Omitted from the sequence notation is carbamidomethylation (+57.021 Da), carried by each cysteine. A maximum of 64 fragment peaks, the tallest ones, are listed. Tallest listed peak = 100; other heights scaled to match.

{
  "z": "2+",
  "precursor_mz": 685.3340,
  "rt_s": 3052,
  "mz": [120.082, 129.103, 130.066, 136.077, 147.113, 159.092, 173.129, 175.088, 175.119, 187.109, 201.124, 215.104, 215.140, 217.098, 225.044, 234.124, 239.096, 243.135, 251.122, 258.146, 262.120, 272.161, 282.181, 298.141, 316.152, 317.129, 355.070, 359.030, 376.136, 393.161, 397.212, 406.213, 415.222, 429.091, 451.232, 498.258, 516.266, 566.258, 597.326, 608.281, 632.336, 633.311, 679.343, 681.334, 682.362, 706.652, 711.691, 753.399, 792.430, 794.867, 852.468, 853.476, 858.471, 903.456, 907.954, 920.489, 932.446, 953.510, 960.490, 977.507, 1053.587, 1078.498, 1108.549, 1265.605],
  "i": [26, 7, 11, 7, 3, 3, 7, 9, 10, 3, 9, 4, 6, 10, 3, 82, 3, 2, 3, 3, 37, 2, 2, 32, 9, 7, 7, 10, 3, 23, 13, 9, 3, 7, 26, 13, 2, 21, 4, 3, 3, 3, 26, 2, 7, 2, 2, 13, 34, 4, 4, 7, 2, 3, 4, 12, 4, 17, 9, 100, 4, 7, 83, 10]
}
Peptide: NFMGQLLDFER (0.99)
Molecular formula: C61H92N16O18S
Calculated monoisotopic mass: 1368.6496 Da
Explained intensity: 62%
Backbone bonds with an ion: 8 of 10
Explained peaks: y1 +R (175.119) | y3 +FE (451.232) | y4 +D (566.258) | y5 +L (679.343) | y6 +L (792.430) | y7 +Q (920.489) | y8 +G (977.507) | y9 +M (1108.549) | b2 +NF (262.120) | b3 +M (393.161) | y7-17 (903.456) | y8-17 (960.490) | b3-17 (376.136) | a2 (234.124) | int MGQ (317.129) | imm. F (120.082)

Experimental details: The specimen is from Homo sapiens. Fragmented using HCD.